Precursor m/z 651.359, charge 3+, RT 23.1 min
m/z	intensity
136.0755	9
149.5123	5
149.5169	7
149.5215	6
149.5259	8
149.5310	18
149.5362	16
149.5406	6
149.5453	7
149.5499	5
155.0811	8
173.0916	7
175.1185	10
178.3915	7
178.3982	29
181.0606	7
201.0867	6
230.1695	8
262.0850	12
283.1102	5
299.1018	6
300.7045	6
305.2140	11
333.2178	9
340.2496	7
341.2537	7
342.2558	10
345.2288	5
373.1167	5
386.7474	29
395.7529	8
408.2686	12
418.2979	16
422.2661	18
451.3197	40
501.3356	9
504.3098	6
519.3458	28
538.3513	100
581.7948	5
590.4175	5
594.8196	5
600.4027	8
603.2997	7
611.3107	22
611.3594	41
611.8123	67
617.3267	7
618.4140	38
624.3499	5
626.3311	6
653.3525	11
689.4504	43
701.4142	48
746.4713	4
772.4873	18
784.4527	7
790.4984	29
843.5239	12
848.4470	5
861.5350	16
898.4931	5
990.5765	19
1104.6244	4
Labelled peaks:
451.3197,y1+
538.3513,y2+
701.4142,y3+
848.4470,y4+
581.7948,y7++
418.2979,b1+
519.3458,b2+
618.4140,b3+
689.4504,b4+
790.4984,b5+
861.5350,b6+
990.5765,b7+
1104.6244,b8+
784.4527,y4-CH4SO+
898.4931,y5-CH4SO+
501.3356,b2-H2O+
600.4027,b3-H2O+
772.4873,b5-H2O+
843.5239,b6-H2O+
590.4175,a3+
155.0811,internal AT-H2O
173.0916,internal AT
201.0867,internal AE
262.0850,internal NM(+15.99)
136.0755,immonium Y
305.2140,cleaved tag
Match: (+304.21)-LTVATAENM(+15.99)YSK(+304.21)
Estimated confidence: very high, 99%
Not ruled out: none close
Modifications: a TMTpro tag on the N-terminus, oxidation on M9 and a TMTpro tag on K12
Elemental formula: C73[13C]14H144N16[15N]4O27S
Protein's organism: Saccharomyces cerevisiae
Measured neutral mass: 1951.055 Da

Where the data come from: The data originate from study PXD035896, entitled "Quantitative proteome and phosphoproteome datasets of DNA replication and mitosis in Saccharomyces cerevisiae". The sample analysed here came from Saccharomyces cerevisiae. The study profiles proteome and phosphoproteome changes during S-phase progression and mitotic arrest in budding yeast. Triplicate cultures were synchronized in G1 with alpha factor and released into fresh medium (harvested at 30 and 40 min, early and late S-phase) or into nocodazole (harvested at 90 min, mitotic arrest). Samples were multiplexed with TMT isobaric tags. Recorded for this sample: strain: W303; material: cells; genotype: wild type; medium: YEPD (yeast extract, peptone, glucose); method: TMT isobaric labelling. Proteolytic enzyme: trypsin. Peptides were fragmented with HCD.